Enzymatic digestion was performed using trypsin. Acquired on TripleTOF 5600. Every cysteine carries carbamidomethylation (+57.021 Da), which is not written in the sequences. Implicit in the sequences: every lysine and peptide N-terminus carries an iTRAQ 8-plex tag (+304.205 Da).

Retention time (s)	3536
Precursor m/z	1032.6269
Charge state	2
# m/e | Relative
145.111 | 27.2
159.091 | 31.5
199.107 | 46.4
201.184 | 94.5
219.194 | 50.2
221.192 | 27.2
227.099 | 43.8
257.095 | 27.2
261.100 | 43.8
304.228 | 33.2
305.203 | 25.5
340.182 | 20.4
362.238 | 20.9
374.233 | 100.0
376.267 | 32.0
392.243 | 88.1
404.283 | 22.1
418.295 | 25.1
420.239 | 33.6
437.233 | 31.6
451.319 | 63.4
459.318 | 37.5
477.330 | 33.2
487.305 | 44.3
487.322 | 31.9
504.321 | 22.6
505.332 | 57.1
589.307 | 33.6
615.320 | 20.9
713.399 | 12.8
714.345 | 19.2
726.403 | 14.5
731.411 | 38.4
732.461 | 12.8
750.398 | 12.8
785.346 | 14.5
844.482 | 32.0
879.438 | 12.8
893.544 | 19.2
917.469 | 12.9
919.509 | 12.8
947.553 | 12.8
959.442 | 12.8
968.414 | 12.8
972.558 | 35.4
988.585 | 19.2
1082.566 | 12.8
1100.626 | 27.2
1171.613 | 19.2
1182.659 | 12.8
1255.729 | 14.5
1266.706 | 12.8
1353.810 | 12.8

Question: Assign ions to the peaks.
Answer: y1 at 451.319; y5 at 893.544; b1 at 392.243; b2 at 505.332; b4 at 731.411; b6 at 972.558; b7 at 1100.626; y6-NH3 at 947.553; b2-H2O at 487.322; a2 at 477.330; LPE internal at 340.182

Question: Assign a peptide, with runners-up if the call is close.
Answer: SLPELQQALSELK (0.99)